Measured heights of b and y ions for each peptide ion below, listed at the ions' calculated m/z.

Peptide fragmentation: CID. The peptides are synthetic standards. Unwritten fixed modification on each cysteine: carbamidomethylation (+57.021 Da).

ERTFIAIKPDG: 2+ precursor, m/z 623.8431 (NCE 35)
  288.119,39% y3
  416.214,12% y4
  529.298,13% y5
  534.267,2% b4
  559.322,16% y10++
  586.327,43% b10++
  600.335,3% y6
  647.351,5% b5
  718.388,9% b6
  831.472,42% b7
  959.567,100% b8
  961.535,4% y9

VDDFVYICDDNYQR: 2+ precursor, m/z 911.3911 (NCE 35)
  303.178,5% y2
  330.130,4% b3
  466.241,7% y3
  477.198,21% b4
  576.266,22% b5
  580.284,7% y4
  623.761,2% y9++
  695.311,9% y5
  739.330,25% b6
  746.830,4% y11++
  804.343,4% y12++
  810.338,22% y6
  852.414,37% b7
  970.368,100% y7
  1012.444,7% b8
  1083.452,56% y8
  1127.471,4% b9
  1242.498,4% b10
  1246.516,93% y9
  1345.584,13% y10
  1356.541,5% b11
  1492.653,2% y11
  1519.605,6% b12
  1647.663,5% b13

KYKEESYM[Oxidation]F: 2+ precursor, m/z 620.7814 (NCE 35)
  275.155,4% b4++
  292.166,22% b2
  313.122,52% y2
  420.261,17% b3
  464.724,4% b7++
  476.185,17% y3
  538.242,100% b8++
  549.303,13% b4
  563.217,13% y4
  678.346,39% b5
  692.260,9% y5
  765.378,22% b6
  821.302,9% y6
  928.441,70% b7
  949.397,30% y7
  1075.476,4% b8
  1112.460,61% y8

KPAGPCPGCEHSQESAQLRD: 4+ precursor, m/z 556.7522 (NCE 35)
  226.155,3% b2
  266.148,2% y4++
  290.146,3% y2
  297.192,2% b3
  301.666,2% y5++
  306.152,19% b6++
  345.182,2% y6++
  354.214,5% b4
  383.189,3% b8++
  403.230,13% y3
  426.850,1% b12+++
  433.869,1% y11+++
  451.266,3% b5
  463.205,5% b9++
  469.536,6% b13+++
  473.733,1% y8++
  487.213,1% y12+++
  506.220,4% y13+++
  512.550,16% b14+++
  517.249,2% y9++
  527.726,3% b10++
  531.289,25% y4
  538.571,20% y14+++
  541.561,20% b15+++
  565.240,3% b16+++
  596.255,2% b11++
  602.326,11% y5
  607.926,8% b17+++
  611.297,14% b6
  639.771,1% b12++
  643.272,2% y17+++
  645.621,3% b18+++
  650.300,2% y11++
  666.951,3% y18+++
  689.358,7% y6
  697.655,7% b19+++
  699.302,3% y19+++
  703.801,5% b13++
  730.315,6% y12++
  758.826,7% y13++
  768.322,14% b14++
  807.352,100% y14++
  811.838,11% b15++
  818.400,2% y7
  847.357,7% b16++
  911.386,3% b17++

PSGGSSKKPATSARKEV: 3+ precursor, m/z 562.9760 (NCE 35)
  185.092,4% b2
  365.198,7% b8++
  386.167,2% b5
  395.725,3% y7++
  413.725,1% b9++
  431.243,2% y8++
  449.243,5% b10++
  479.769,52% y9++
  499.767,5% b11++
  531.325,6% y4
  543.817,11% y10++
  601.294,9% b7
  602.362,8% y5
  651.380,11% y12++
  689.394,10% y6
  694.896,8% y13++
  720.900,6% b15++
  723.407,10% y14++
  729.389,16% b8
  751.918,96% y15++
  785.421,9% b16++
  790.442,9% y7
  795.434,100% y16++
  861.479,3% y8
  958.532,20% y9
  1086.627,2% y10

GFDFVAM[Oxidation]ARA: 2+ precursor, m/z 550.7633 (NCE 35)
  205.097,3% b2
  246.156,4% y2
  317.193,8% y3
  320.124,7% b3
  391.205,2% y7++
  448.718,5% y8++
  464.229,16% y4
  467.193,11% b4
  506.239,100% b9++
  522.253,7% y9++
  535.266,55% y5
  566.261,18% b5
  634.334,17% y6
  637.298,8% b6
  781.403,8% y7
  784.333,11% b7
  855.371,21% b8
  896.429,7% y8

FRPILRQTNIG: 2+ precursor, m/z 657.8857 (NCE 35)
  304.177,22% b2
  392.253,3% b6++
  404.214,1% y4
  456.282,2% b7++
  506.301,3% y9++
  514.314,4% b4
  532.273,2% y5
  563.828,14% b9++
  584.352,5% y10++
  620.370,5% b10++
  627.398,6% b5
  688.374,3% y6
  783.499,3% b6
  801.458,5% y7
  911.557,5% b7
  914.542,2% y8
  1011.595,100% y9
  1012.605,42% b8

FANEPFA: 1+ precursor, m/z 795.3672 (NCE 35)
  237.123,5% y2
  333.156,12% b3
  334.176,98% y3
  462.198,100% b4
  463.219,13% y4
  559.251,32% b5
  577.262,16% y5
  648.299,5% y6
  706.320,46% b6

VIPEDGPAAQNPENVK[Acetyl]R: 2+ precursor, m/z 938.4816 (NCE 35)
  661.844,2% y12++
  784.431,5% y6
  832.405,100% y15++
  850.430,2% b9
  898.474,4% y7
  978.489,1% b10
  1026.533,3% y8
  1092.532,2% b11
  1097.570,2% y9
  1265.660,2% y11
  1322.681,5% y12